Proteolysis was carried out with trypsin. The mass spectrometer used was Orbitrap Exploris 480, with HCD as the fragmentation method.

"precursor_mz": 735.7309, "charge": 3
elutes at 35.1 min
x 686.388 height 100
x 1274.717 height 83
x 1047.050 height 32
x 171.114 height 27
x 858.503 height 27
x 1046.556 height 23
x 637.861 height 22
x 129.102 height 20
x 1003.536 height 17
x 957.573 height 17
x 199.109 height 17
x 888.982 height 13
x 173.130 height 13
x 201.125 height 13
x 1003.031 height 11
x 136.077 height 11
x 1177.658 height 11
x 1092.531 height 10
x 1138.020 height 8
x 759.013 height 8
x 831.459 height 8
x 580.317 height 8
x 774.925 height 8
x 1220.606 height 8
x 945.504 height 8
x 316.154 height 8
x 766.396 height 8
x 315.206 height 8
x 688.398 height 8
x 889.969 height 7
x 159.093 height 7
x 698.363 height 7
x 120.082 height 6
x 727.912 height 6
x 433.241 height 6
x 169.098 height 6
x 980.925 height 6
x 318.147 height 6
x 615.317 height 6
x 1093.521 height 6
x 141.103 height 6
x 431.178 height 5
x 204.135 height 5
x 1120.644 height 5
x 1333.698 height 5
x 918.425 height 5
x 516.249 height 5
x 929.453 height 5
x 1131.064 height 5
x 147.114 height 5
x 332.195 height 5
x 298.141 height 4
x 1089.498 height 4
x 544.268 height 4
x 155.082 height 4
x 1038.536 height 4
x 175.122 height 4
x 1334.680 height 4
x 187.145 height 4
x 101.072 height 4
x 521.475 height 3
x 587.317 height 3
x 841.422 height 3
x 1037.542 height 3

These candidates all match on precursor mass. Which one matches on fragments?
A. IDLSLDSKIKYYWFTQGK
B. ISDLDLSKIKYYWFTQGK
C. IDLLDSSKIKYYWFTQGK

B = ISDLDLSKIKYYWFTQGK.

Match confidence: 0.99
Matched peaks:
101.072  Q immonium
120.082  F immonium
129.102  y1-18
136.077  Y immonium
147.114  y1
159.093  W immonium
173.130  a2
201.125  b2
204.135  y2
298.141  b3-18
316.154  b3
332.195  y3
431.178  int SDLD
433.241  y4
544.268  b5
580.317  y5
766.396  y6
774.925  y12^2
831.459  y13^2
888.982  y14^2
929.453  y7
945.504  y15^2
1003.031  y16^2
1003.536  y16^2 isotope
1037.542  y17-18^2
1046.556  y17^2
1047.050  y17^2 isotope
1092.531  y8
1220.606  y9
1333.698  y10